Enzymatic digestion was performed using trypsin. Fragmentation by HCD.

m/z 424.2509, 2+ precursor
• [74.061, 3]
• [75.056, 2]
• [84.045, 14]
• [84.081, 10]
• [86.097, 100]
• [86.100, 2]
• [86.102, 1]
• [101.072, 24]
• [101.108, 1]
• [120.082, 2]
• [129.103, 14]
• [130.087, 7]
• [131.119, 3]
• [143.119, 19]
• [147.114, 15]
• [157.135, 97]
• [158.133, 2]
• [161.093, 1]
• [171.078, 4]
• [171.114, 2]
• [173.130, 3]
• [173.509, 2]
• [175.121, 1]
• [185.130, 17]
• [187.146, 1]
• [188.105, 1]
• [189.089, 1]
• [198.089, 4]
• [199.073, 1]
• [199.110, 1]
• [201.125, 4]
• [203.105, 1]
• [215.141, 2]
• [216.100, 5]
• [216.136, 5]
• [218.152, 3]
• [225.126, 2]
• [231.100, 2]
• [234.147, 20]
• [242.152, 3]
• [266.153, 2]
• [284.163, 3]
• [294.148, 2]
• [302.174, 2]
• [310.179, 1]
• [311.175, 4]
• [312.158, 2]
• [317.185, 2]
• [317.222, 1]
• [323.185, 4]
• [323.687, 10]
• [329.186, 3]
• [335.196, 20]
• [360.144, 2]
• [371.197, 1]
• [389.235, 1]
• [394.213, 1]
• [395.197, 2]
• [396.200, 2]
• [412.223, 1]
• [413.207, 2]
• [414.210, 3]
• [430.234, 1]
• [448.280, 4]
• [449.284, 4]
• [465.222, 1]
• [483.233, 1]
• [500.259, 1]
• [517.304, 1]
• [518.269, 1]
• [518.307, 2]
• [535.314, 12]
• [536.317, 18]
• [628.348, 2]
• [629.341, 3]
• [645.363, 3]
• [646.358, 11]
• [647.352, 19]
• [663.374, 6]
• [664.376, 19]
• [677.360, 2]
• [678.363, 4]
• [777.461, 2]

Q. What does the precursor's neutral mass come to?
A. 846.487 Da, i.e. (m/z − 1.00728) × 2.

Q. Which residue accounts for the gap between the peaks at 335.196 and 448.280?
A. Measured gap 113.084 versus residue mass 113.084: a match to leucine or isoleucine (L/I).

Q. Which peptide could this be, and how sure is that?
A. ALQSLTSK, 99%

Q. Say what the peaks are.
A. 74.06 (imm. T), 84.05 (imm. Q-NH3), 84.08 (imm. K-NH3), 86.10 (imm. L/I), 101.07 (imm. Q), 101.11 (imm. K), 129.10 (y1-H2O), 130.09 (y1-NH3), 147.11 (y1), 157.14 (a2), 161.09 (internal TS-CO), 171.08 (internal TS-H2O), 173.13 (internal SL-CO), 185.13 (b2), 187.15 (internal LT-CO), 188.11 (internal QS-CO), 189.09 (internal TS), 198.09 (internal QS-H2O), 201.13 (internal SL), 215.14 (internal LT), 216.10 (internal QS), 216.14 (y2-H2O), 234.15 (y2), 242.15 (internal LQ), 284.16 (internal SLT-H2O), 302.17 (internal SLT), 311.18 (internal LQS-H2O), 317.19 (y3-H2O), 323.19 (y6-H2O++), 329.19 (internal LQS), 335.20 (y3), 430.23 (internal QSLT), 448.28 (y4), 517.30 (y5-H2O), 535.31 (y5), 645.36 (y6-H2O), 663.37 (y6)